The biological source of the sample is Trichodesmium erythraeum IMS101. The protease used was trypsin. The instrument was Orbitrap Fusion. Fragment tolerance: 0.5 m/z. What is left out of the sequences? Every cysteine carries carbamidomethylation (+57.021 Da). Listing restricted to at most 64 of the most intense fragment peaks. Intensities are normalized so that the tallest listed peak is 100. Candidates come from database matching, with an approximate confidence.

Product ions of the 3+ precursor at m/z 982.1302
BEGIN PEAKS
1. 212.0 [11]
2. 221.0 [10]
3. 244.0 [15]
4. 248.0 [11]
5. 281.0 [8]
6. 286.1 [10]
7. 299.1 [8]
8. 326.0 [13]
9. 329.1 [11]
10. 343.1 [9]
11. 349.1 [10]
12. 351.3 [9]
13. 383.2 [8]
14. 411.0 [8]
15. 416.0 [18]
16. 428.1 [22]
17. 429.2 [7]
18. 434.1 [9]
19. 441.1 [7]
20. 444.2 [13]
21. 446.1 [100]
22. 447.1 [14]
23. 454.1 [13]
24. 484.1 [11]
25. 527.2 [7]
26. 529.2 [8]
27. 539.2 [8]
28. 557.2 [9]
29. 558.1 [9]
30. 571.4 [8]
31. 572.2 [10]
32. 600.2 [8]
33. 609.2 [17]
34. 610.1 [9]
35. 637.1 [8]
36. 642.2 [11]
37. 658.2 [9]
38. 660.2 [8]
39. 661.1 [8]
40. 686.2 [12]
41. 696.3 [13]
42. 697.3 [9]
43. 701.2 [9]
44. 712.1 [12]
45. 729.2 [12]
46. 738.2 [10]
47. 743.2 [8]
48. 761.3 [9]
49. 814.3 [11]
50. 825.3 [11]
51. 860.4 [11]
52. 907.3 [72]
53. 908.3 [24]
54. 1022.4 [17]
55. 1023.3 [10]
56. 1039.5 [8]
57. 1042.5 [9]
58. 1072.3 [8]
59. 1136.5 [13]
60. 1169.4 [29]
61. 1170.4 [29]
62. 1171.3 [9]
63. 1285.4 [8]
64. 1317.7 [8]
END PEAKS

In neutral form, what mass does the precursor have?
Neutral mass = 3 × (m/z − 1.00728) = 2943.369 Da.

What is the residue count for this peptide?
Its length is 26 residues.

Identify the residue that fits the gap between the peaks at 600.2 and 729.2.
Difference 129.0, in line with glutamate (E) (residue mass 129.0).

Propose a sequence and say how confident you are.
1. NEDGLAELTNLDIETFFDPNSYPTTK: 0.99

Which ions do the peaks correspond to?
244.0: b2; 248.0: y2; 349.1: y3; 416.0: b4; 428.1: y4-18; 446.1: y4; 447.1: y4 13C; 454.1: y8(2+); 529.2: b5; 572.2: a6; 600.2: b6; 609.2: y5; 610.1: y5 13C; 696.3: y6; 701.2: a7; 712.1: b7-17; 729.2: b7; 814.3: a8; 825.3: b8-17; 907.3: y8; 908.3: y8 13C; 1022.4: y9; 1023.3: y9 13C; 1169.4: y10; 1285.4: b12

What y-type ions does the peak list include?
y2, y3, y4, y5, y6, y8, y9 and y10.

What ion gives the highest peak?
The signal at m/z 446.1 corresponds to y4, namely the last 4 residues (PTTK), charge 1+.